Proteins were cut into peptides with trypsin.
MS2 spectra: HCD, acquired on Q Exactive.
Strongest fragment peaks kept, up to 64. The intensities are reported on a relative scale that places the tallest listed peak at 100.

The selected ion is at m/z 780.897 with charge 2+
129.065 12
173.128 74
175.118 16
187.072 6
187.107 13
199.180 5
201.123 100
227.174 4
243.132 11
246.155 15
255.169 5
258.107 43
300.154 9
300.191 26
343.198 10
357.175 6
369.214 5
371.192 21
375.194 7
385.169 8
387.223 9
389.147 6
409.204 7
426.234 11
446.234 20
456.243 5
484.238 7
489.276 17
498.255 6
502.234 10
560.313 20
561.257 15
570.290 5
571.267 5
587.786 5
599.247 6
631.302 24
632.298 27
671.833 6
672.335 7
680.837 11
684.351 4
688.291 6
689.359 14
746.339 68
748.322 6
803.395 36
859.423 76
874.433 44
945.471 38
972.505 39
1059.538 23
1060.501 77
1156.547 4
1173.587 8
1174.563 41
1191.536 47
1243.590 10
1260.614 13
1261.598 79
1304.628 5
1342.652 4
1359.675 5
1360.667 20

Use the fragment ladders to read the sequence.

Precursor neutral mass is 1559.779 Da (m/z 780.897, charge state 2+).

Beginning at water plus a proton (19.018), read the y ions from the C-terminus:
y1 175.118: +156.100 = R
y2 246.155: +71.037 = A
y3 375.194: +129.039 = E
y4 446.234: +71.040 = A
y5 561.257: +115.023 = D
y6 632.298: +71.041 = A
y7 746.339: +114.041 = N
y8 859.423: +113.084 = L/I
y9 972.505: +113.082 = L/I
y10 1059.538: +87.033 = S
y11 1174.563: +115.025 = a gap consistent with D
y12 1261.598: +87.035 = S
y13 1360.667: +99.069 = V
Remainder from the last y ion to MH+: 200.12 = tentatively L/I + S, or T + V, order unknown

b series | from N-terminus | start H+ (1.007):
b2 201.123: +200.116 = tentatively L/I + S, or T + V, order unknown
b3 300.191: +99.068 = V
b4 387.223: +87.032 = S

Partial sequence: <gap 200.116>VS<gap 115.025>SLLNADAEAR. Mass does not tell L from I, so L stands for either.

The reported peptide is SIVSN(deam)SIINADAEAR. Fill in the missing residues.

The gap of 200.116 is SI, calculated 200.116.
The gap of 115.025 is N(deam), calculated 115.027.
Whole peptide: calculated 1559.779 Da, measured 1559.779.

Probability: 99%
Fragment ions: {"a2": 173.128, "y1": 175.118, "int. AD": 187.072, "int. VS": 187.107, "int. II-CO": 199.180, "b2": 201.123, "int. II": 227.174, "y2": 246.155, "int. ADA": 258.107, "b3": 300.191, "b4-H2O": 369.214, "y3": 375.194, "b4": 387.223, "y4": 446.234, "b5-H2O": 484.238, "y5": 561.257, "b6-H2O": 571.267, "y11^2+": 587.786, "y12^2+": 631.302, "y6": 632.298, "y13-H2O^2+": 671.833, "y13-H2O^2+ isotope": 672.335, "y13^2+": 680.837, "b7-H2O": 684.351, "y7": 746.339, "y8": 859.423, "y9": 972.505, "y10": 1059.538, "y11-H2O": 1156.547, "y11": 1174.563, "y12-H2O": 1243.590, "y12": 1261.598, "y13-H2O": 1342.652, "y13": 1360.667}